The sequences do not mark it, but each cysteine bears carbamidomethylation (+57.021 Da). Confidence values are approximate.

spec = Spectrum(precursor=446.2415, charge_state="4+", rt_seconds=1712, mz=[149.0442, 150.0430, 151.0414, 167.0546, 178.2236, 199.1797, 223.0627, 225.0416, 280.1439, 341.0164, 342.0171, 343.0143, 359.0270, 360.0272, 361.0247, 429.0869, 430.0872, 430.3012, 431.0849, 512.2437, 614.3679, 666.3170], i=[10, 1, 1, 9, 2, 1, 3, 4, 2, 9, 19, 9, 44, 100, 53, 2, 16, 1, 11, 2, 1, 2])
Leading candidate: SDREVLEHGVETGIIK - 0.60
Observed mass: 1780.937 Da
What each peak is:
- 430.30: y4
- 512.24: b9^2

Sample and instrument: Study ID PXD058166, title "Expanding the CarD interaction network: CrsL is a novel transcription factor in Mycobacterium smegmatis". Sample species: Mycolicibacterium smegmatis. Recorded for this sample: material: cells; genotype: ApeB-FLAG; treatment: anhydrotetracycline induction; dose: 10 ng/mL anhydrotetracycline; time: exponential phase (6 h); medium: Middlebrook 7H9 with 0.2% glycerol and 0.05% Tween 80; extract: anti-FLAG immunoprecipitation eluate. Protein digestion was performed with trypsin. Measured on Orbitrap Fusion Lumos (HCD).